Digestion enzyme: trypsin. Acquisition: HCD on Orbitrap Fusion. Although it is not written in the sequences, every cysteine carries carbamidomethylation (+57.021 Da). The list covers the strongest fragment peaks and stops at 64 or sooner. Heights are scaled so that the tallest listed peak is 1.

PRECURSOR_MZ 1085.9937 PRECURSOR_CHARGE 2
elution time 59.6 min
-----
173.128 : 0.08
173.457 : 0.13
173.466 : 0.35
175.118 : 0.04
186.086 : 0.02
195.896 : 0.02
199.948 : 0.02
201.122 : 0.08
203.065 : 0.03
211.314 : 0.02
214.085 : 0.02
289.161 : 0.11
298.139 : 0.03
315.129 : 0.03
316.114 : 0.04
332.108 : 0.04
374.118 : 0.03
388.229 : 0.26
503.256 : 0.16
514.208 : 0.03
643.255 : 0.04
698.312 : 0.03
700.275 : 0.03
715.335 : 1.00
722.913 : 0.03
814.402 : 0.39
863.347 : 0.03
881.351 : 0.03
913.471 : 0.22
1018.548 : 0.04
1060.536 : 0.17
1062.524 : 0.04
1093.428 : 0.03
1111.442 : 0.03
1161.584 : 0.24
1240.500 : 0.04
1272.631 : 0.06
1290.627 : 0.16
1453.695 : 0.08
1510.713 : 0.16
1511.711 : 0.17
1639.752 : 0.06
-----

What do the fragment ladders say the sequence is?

The precursor ion (m/z 1085.9937, charge 2+) has a neutral mass of 2169.973 Da.

y series, read from the C-terminus, beginning at water plus a proton (19.018):
y1 175.118: +156.100 = R
y ion 289.161: +114.043 = possibly N, or G + G
y ion 388.229: +99.068 = V
y ion 503.256: +115.027 = D
y ion 715.335: +212.079 = perhaps D + P (order unknown)
y ion 814.402: +99.067 = V
y ion 913.471: +99.069 = V
y ion 1060.536: +147.065 = F
y ion 1161.584: +101.048 = T
y ion 1290.627: +129.043 = E
y ion 1453.695: +163.068 = Y
y ion 1510.713: +57.018 = G
y ion 1639.752: +129.039 = E
Going from the last y ion to the whole peptide (MH+): 531.23 = an unassigned stretch

Beginning at a proton (1.007), read the b ions from the N-terminus:
b2 201.122: +200.115 = perhaps L/I + S, or T + V (order unknown)
b ion 881.351: +680.229 = an unassigned stretch
b ion 1111.442: +230.091 = perhaps E + T, or M + V (order unknown)

Across the two ladders, b 201.122 to the complement of y 1639.752: 331.11 = an unassigned stretch

That gives (200.115 Da)(331.11 Da)EGYETFVV(212.079 Da)DV(114.043 Da)R; these steps do not settle the rest.

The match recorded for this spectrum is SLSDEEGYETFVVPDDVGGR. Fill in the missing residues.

200.115 = SL (calculated 200.116)
331.11 = SDE (calculated 331.102)
212.079 = PD (calculated 212.080)
114.043 = GG (calculated 114.043)
The whole peptide comes to 2169.970 Da, against 2169.973 measured.

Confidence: confident
Peak annotations: 173.128 -> a2 | 175.118 -> y1 | 201.122 -> b2 | 203.065 -> int. SD | 289.161 -> y3 | 316.114 -> int. EEG | 332.108 -> int. SDE | 374.118 -> int. DEE | 388.229 -> y4 | 503.256 -> y5 | 514.208 -> b5-H2O | 643.255 -> b6-H2O | 698.312 -> y7-NH3 | 700.275 -> b7-H2O | 715.335 -> y7 | 814.402 -> y8 | 881.351 -> b8 | 913.471 -> y9 | 1060.536 -> y10 | 1093.428 -> b10-H2O | 1111.442 -> b10 | 1161.584 -> y11 | 1240.500 -> b11-H2O | 1290.627 -> y12 | 1453.695 -> y13 | 1510.713 -> y14 | 1511.711 -> y14+i | 1639.752 -> y15